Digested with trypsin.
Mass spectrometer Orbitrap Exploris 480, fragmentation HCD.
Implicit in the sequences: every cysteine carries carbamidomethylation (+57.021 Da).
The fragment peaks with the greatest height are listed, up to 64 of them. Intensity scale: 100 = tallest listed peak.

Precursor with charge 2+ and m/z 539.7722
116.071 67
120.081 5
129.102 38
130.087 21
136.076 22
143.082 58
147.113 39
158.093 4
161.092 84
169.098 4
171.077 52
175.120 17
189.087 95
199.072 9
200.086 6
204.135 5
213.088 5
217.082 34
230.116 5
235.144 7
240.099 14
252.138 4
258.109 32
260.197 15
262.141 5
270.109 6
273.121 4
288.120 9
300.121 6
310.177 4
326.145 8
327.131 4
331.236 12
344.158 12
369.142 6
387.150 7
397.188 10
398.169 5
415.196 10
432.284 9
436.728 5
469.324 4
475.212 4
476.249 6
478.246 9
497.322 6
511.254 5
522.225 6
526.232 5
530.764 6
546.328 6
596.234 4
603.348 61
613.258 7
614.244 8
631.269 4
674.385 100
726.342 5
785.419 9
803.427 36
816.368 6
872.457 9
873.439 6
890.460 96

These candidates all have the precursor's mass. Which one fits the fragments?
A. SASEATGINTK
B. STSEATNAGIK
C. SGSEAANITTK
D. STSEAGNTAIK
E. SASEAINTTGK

Which one? D, STSEAGNTAIK.

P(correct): 99%
Explained peaks:
129.10 → y1-H2O
130.09 → y1-NH3
147.11 → y1
161.09 → a2
171.08 → b2-H2O
189.09 → b2
199.07 → SE-H2O internal
217.08 → SE internal
258.11 → b3-H2O
260.20 → y2
270.11 → SEA-H2O internal
273.12 → GNT internal
288.12 → SEA internal
331.24 → y3
344.16 → AGNT internal
387.15 → b4-H2O
432.28 → y4
436.73 → y9-H2O²⁺
530.76 → prec-H2O²⁺
546.33 → y5
603.35 → y6
674.39 → y7
785.42 → y8-H2O
803.43 → y8
872.46 → y9-H2O
873.44 → y9-NH3
890.46 → y9